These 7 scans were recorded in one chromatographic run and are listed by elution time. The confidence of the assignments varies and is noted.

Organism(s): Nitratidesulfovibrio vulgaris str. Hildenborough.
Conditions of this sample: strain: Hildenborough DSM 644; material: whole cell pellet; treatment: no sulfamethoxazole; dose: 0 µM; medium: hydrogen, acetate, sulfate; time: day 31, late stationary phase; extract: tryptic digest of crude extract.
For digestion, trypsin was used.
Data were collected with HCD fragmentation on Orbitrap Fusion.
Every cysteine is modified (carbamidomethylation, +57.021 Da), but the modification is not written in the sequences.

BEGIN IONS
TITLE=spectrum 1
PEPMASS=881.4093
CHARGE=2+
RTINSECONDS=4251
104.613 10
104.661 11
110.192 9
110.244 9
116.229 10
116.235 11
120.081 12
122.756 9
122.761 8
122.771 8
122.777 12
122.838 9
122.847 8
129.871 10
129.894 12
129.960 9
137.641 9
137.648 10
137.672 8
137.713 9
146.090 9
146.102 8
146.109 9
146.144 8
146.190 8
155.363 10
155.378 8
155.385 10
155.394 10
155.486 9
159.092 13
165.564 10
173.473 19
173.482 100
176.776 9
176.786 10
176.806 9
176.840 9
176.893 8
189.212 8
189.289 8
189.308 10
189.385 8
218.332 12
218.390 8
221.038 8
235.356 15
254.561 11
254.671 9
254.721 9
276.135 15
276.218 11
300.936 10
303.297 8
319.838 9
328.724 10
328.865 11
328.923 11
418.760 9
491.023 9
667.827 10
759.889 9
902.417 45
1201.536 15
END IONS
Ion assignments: 902.417 is y10 | 1201.536 is y13 | 276.135 is b3 | 120.081 is imm. F | 159.092 is imm. W
First choice: GAFVWGQNPCAGGANAGK (60%); or other (40%)

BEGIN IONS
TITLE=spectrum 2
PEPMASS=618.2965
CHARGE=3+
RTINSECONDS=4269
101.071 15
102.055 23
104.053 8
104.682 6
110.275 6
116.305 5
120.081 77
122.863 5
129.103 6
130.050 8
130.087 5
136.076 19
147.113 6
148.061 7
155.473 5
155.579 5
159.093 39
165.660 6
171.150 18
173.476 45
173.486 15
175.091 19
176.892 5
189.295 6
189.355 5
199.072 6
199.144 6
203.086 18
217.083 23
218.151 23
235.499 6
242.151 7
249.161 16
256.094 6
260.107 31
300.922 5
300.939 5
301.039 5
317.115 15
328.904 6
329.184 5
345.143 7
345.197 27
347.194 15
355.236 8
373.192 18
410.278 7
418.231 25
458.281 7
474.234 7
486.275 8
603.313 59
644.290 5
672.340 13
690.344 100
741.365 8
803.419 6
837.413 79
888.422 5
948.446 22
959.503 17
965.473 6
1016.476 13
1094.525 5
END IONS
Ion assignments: 147.113 is y1 | 218.151 is y2 | 347.194 is y3 | 418.231 is y4 | 603.313 is y6 | 690.344 is y7 | 837.413 is y8 | 965.473 is y9 | 1094.525 is y10 | 203.086 is b2 | 260.107 is b3 | 373.192 is b4 | 486.275 is b5 | 672.340 is b7 | 888.422 is b9 | 1016.476 is b10 | 129.103 is y1-18 | 130.087 is y1-17 | 329.184 is y3-18 | 948.446 is y9-17 | 474.234 is y9-18^2 | 741.365 is b8-18 | 175.091 is a2 | 345.197 is a4 | 458.281 is a5 | 199.072 is ES-18 internal | 217.083 is ES internal | 242.151 is AGL internal | 345.143 is SEQ internal | 355.236 is AGLL internal | 101.071 is imm. Q | 102.055 is imm. E | 104.053 is imm. M | 120.081 is imm. F
First choice: MAGLLGESEQFSGQAEAK (99%)

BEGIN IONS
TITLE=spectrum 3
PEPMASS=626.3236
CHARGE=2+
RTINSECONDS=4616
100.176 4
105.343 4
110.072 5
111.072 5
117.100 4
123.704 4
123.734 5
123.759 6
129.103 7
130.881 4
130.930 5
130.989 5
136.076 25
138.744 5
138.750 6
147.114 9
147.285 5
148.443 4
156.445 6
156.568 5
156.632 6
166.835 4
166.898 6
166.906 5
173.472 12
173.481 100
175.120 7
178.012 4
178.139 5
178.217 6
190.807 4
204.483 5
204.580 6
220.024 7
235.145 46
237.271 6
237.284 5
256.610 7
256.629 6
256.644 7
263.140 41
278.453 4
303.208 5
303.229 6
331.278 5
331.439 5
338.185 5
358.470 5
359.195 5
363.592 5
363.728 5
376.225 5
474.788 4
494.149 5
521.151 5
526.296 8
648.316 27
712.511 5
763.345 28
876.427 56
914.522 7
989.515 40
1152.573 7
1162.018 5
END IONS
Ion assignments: 175.120 is y1 | 648.316 is y5 | 763.345 is y6 | 876.427 is y7 | 989.515 is y8 | 1152.573 is y9 | 263.140 is b2 | 376.225 is b3 | 235.145 is a2 | 136.076 is imm. Y
First choice: VYILDMNLDR (99%)

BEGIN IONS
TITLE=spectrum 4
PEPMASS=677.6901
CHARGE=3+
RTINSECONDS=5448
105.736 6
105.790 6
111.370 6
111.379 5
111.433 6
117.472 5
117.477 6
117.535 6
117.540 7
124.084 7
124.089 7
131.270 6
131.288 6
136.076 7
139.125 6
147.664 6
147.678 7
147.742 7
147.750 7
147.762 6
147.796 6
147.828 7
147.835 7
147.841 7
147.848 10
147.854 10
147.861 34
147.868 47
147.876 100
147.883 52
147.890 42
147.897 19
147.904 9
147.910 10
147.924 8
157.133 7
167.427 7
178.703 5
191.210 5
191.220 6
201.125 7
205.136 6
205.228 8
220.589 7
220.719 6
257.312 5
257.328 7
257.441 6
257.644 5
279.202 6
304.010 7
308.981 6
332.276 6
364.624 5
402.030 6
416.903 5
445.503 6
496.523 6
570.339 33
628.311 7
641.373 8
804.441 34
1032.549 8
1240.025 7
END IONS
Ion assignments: 570.339 is y5 | 641.373 is y6 | 804.441 is y7 | 1032.549 is y9 | 136.076 is imm. Y
First choice: QQSIAQETLDIYAPLANR (60%); or other (40%)

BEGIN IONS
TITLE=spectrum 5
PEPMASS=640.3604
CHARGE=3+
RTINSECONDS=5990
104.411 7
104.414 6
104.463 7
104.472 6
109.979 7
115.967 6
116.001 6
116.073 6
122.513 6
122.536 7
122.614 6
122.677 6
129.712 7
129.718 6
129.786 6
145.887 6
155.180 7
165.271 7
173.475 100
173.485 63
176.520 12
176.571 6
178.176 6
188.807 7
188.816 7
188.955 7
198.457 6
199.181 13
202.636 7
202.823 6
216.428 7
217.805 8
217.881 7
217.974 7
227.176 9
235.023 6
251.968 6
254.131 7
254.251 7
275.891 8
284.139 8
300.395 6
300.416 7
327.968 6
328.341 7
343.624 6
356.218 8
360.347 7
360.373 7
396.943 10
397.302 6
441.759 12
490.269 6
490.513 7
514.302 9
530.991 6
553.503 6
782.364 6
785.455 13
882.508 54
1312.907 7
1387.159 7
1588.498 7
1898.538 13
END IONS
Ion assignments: 514.302 is y4 | 785.455 is y7 | 882.508 is y8 | 441.759 is y8^2 | 227.176 is b2 | 356.218 is b3 | 199.181 is a2
First choice: LIEITPSPWPGITPELR (90%)

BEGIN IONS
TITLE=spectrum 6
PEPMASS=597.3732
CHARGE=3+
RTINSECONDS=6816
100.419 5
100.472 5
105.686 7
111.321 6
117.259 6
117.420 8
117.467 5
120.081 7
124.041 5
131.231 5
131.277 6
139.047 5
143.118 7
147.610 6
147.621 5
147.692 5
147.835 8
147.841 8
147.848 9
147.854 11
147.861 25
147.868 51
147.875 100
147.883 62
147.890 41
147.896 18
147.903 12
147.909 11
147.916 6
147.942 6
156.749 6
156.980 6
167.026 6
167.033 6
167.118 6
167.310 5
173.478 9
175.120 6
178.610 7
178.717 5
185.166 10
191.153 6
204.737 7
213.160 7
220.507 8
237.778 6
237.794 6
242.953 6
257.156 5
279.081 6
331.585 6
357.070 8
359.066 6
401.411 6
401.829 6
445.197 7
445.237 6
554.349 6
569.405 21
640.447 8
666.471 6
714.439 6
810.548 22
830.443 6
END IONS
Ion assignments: 569.405 is y5 | 640.447 is y6 | 810.548 is y8 | 213.160 is b2 | 185.166 is a2
First choice: VLLLDEPSLGLAPILVK (90%)

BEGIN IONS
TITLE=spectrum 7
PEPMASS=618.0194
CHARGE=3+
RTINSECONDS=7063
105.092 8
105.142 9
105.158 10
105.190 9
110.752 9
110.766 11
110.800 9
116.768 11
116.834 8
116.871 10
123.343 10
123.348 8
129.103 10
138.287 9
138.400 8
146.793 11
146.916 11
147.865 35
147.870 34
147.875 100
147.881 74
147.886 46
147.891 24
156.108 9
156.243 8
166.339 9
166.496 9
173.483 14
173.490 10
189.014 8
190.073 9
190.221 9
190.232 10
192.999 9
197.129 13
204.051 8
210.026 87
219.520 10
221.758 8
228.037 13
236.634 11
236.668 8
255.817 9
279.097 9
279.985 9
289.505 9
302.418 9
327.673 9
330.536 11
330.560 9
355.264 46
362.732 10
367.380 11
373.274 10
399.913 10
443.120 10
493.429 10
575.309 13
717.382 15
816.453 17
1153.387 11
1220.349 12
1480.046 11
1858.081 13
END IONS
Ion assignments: 575.309 is y5 | 717.382 is y7 | 816.453 is y8 | 129.103 is a2
First choice: GVLSGDLVPVVVAAALEDK (60%); or other (40%)